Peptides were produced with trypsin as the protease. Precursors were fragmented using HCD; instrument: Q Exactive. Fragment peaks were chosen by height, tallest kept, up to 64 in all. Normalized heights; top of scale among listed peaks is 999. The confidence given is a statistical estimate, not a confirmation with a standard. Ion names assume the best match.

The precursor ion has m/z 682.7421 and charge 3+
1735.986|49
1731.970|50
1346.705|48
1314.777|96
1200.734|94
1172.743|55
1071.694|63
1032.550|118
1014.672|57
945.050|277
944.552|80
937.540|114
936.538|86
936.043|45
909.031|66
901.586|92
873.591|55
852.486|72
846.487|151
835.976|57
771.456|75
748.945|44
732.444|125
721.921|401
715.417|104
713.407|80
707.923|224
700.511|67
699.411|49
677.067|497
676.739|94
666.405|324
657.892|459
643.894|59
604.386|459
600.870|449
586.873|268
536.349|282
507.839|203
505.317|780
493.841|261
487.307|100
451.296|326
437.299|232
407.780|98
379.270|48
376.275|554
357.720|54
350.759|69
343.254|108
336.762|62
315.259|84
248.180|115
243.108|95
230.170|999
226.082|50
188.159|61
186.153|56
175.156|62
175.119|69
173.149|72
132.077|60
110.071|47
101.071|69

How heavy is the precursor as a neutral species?
With 1.00728 as the proton mass, (m/z − 1.00728) × 3 = 2045.204 Da.

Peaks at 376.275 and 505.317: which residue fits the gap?
Subtraction gives 129.042, which matches the residue mass of glutamate (E) (129.043).

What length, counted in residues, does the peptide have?
Residue count: 13.

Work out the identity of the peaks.
y1 +K(+229.16) 376.275
y2 +E 505.317
y3 +V 604.386
y4 +Q 732.444
y5 +N 846.487
y7 +GE 1032.550
y11 1346.705
y12^2+ +K(+229.16) 852.486
b1 +(+229.16)-L 343.254
b2 +K(+229.16) 700.511
b2^2+ 350.759
b3^2+ +G 379.270
b4^2+ +G 407.780
b5 +S 901.586
b5^2+ 451.296
b6 +L 1014.672
b6^2+ 507.839
b7 +G 1071.694
b7^2+ 536.349
b8 +E 1200.734
b8^2+ 600.870
b9 +N 1314.777
b9^2+ 657.892
b10^2+ +Q 721.921
b11^2+ +V 771.456
b12^2+ +E 835.976
y2-18 487.307
y4-17 715.417
y4-18^2+ 357.720
b10-17^2+ 713.407
a1 315.259
a5 873.591
a8 1172.743
p-18^3+ 676.739
p-17^3+ 677.067
internal-NQ 243.108
Q immonium 101.071
intact tag 230.170

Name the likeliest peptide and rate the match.
(+229.16)-LK(+229.16)GGSLGENQVEK(+229.16)
Reliability: almost certain
Other candidates: none close

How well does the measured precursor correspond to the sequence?
Theoretical m/z = 682.7436, thus error = -2.2 ppm.